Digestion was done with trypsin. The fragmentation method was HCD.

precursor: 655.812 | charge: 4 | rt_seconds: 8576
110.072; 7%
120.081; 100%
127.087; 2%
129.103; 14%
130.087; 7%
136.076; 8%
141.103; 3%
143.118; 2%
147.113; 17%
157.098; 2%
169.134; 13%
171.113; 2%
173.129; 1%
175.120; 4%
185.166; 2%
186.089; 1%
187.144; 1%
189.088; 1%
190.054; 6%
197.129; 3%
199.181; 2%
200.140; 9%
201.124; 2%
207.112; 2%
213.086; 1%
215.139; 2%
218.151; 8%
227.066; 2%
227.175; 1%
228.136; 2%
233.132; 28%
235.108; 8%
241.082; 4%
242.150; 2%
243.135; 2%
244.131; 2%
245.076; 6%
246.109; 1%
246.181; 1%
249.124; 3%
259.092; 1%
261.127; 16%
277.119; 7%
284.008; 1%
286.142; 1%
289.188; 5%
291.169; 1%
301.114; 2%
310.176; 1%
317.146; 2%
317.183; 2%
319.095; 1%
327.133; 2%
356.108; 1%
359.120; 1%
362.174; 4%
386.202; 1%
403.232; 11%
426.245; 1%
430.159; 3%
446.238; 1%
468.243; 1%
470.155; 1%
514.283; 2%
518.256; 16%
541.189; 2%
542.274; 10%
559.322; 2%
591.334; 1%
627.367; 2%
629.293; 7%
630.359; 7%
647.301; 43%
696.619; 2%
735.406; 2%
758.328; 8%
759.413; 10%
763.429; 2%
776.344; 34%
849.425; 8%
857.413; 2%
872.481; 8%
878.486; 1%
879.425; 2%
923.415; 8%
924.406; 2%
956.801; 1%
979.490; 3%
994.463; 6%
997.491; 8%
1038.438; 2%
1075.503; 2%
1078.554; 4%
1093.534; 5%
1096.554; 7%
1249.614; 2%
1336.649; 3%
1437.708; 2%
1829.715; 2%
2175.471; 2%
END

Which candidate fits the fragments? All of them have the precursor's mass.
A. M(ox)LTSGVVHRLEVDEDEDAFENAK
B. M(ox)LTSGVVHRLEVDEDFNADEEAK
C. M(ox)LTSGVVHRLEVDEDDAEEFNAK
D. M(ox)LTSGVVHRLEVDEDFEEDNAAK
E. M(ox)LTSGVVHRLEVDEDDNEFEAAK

Answer: D
Matching b and y ions: 7 for A, 8 for B, 7 for C, 12 for D and 8 for E.

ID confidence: very high, 99%
Fragment assignments:
120.081 imm(F)
647.301 y6
776.344 y7
233.132 a2
147.113 y1
518.256 y5
261.127 b2
129.103 y1-H2O
403.232 y4
200.140 y2-H2O
923.415 y8
758.328 y7-H2O
218.151 y2
849.425 b15++
130.087 y1-NH3
277.119 int(FE)
110.072 imm(H)
629.293 y6-H2O
245.076 int(DE)
289.188 y3
362.174 b3
241.082 int(EE-H2O)
249.124 int(FE-CO)
430.159 int(EDNA)
197.129 b2-CH4SO
215.139 int(LT)
227.066 int(DE-H2O)
1038.438 y9
244.131 int(SGV)
157.098 int(GV)
301.114 int(DNA)
243.135 int(LE)
201.124 y2-NH3
259.092 int(EE)
359.120 int(EDN)
246.109 int(TSG)
186.089 int(NA)
386.202 y4-NH3
189.088 int(TS)
187.144 int(LT-CO)